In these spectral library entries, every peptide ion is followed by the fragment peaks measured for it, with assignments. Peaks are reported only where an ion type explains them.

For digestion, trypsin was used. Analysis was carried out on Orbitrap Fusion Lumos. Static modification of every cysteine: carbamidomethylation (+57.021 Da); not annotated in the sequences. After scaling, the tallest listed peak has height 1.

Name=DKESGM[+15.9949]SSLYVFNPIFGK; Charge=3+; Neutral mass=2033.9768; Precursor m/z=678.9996
#M/Z	I(rel)	assignment
120.081	0.34	Imm-F
129.102	0.15	y(1)-H2O
130.086	0.03	y(1)-NH3
136.076	0.85	Imm-Y
147.113	0.07	y(1)
173.129	0.02	SL-CO internal
183.149	0.14	PI-CO internal
186.123	0.04	y(2)-H2O
201.123	0.03	SL internal
204.134	0.17	y(2)
211.144	0.15	PI internal
212.103	0.05	NP internal
219.149	0.07	VF-CO internal
226.118	0.05	b(2)-H2O
227.102	0.10	b(2)-NH3
235.143	0.17	YV-CO internal
244.129	0.04	b(2)
247.145	0.04	VF internal
262.118	0.19	FN internal
263.140	0.09	YV internal
281.173	0.07	y(5)²⁺
325.186	0.12	NPI internal
351.202	0.59	y(3)
358.213	0.09	PIF internal
359.171	0.07	FNP internal
361.187	0.05	VFN internal
373.170	0.08	b(3)
415.235	0.03	PIFG internal
421.141	0.03	ESGM[+15.9949] internal
460.205	0.03	b(4)
464.289	0.05	y(4)
467.203	0.04	b(9)-H2O²⁺
472.256	0.13	FNPI internal
517.225	0.12	b(5)
524.251	0.03	YVFN internal
561.338	1.00	y(5)
600.262	0.08	b(6)-CH4SO
658.359	0.03	y(6)-NH3
664.261	0.22	b(6)
675.383	0.42	y(6)
733.285	0.08	b(7)-H2O
751.293	0.05	b(7)
774.331	0.03	b(8)-CH4SO
820.315	0.26	b(8)-H2O
822.451	0.94	y(7)
838.323	0.14	b(8)
887.413	0.07	b(9)-CH4SO
921.517	0.48	y(8)
933.393	0.15	b(9)-H2O
951.404	0.41	b(9)
1084.588	0.34	y(9)
1096.458	0.08	b(10)-H2O
1114.472	0.32	b(10)
1213.535	0.11	b(11)
Confidence: confident

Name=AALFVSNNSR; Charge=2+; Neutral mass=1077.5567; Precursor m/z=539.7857
#M/Z	I(rel)	assignment
115.086	0.08	a(2)
120.081	0.14	Imm-F
143.081	0.12	b(2)
157.133	0.02	AL-CO internal
175.119	0.04	y(1)
185.128	0.02	AL internal
202.081	0.01	SN internal
219.149	0.08	FV-CO internal
233.164	0.17	LF-CO internal
245.126	0.02	y(2)-NH3
247.143	0.03	FV internal
256.165	0.33	b(3)
261.159	0.11	LF internal
262.151	0.02	y(2)
332.197	0.03	ALF internal
359.167	0.02	y(3)-NH3
360.227	0.01	LFV internal
375.238	0.07	a(4)
376.193	0.02	y(3)
403.233	0.05	b(4)
473.210	0.02	y(4)-NH3
490.235	0.10	y(4)
559.254	0.01	y(5)-H2O
560.242	0.04	y(5)-NH3
577.268	0.90	y(5)
658.326	0.03	y(6)-H2O
659.313	0.04	y(6)-NH3
676.336	1.00	y(6)
805.395	0.02	y(7)-H2O
806.380	0.04	y(7)-NH3
823.404	0.97	y(7)
936.487	0.16	y(8)
Confidence: confident

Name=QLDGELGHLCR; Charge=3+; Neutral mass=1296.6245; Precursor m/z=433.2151
#M/Z	I(rel)	assignment
101.071	0.05	a(1)
102.055	0.07	Imm-E
110.071	0.26	Imm-H
145.061	0.03	DG-CO internal
159.076	0.04	GE-CO internal
167.092	0.05	GH-CO internal
173.056	0.07	DG internal
175.119	0.10	y(1)
187.071	0.09	GE internal
195.087	0.07	GH internal
214.155	0.10	a(2)
224.139	0.06	b(2)-H2O
225.123	0.10	b(2)-NH3
284.089	0.04	DGE-H2O internal
302.098	0.19	DGE internal
308.171	0.06	LGH internal
318.122	0.03	y(2)-NH3
335.148	0.26	y(2)
339.165	0.04	b(3)-H2O
340.152	0.02	b(3)-NH3
396.187	0.06	b(4)-H2O
397.174	0.03	b(4)-NH3
416.699	0.03	b(8)-H2O²⁺
431.207	0.02	y(3)-NH3
448.234	0.53	y(3)
525.229	0.22	b(5)-H2O
568.262	0.02	y(4)-NH3
585.291	0.55	y(4)
625.289	0.04	y(5)-NH3
638.316	0.02	b(6)-H2O
642.312	1.00	y(5)
695.336	0.12	b(7)-H2O
755.397	0.48	y(6)
866.428	0.12	y(7)-H2O
884.437	0.05	y(7)
923.449	0.03	y(8)-H2O
941.461	0.20	y(8)
1038.475	0.12	y(9)-H2O
1056.487	0.21	y(9)
Confidence: confident